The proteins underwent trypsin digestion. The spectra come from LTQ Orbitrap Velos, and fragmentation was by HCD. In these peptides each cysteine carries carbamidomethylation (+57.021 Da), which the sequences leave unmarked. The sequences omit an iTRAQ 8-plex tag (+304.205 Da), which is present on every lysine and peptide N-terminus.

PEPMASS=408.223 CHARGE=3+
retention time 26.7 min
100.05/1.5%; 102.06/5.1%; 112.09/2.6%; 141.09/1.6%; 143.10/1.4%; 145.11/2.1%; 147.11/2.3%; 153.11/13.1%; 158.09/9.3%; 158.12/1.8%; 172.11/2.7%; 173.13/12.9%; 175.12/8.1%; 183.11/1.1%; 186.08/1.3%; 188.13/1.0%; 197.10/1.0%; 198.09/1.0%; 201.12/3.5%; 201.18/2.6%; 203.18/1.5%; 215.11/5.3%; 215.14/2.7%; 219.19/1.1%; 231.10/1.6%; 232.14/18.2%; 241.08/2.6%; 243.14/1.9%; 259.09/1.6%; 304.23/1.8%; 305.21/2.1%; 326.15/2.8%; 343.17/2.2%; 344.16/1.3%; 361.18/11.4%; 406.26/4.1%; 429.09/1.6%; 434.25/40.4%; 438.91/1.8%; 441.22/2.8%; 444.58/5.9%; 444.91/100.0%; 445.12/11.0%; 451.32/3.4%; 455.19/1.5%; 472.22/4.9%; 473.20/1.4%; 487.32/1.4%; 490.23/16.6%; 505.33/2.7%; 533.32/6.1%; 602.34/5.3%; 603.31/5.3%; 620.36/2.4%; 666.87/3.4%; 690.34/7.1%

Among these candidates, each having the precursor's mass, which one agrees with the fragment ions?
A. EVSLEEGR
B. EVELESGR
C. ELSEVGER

The answer is A, EVSLEEGR.

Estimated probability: 99%
Peak identities:
102.06: immonium E
112.09: immonium R-NH3
158.09: y_1-NH3
173.13: SL-CO internal
175.12: y_1
183.11: SL-H2O internal
201.12: SL internal
215.11: y_2-NH3
215.14: LE-CO internal
231.10: EE-CO internal
232.14: y_2
241.08: EE-H2O internal
243.14: LE internal
259.09: EE internal
305.21: intact tag
343.17: y_3-H2O
344.16: y_3-NH3
361.18: y_3
406.26: a_1
434.25: b_1
472.22: y_4-H2O
473.20: y_4-NH3
490.23: y_4
505.33: a_2
533.32: b_2
602.34: b_3-H2O
603.31: y_5
620.36: b_3
690.34: y_6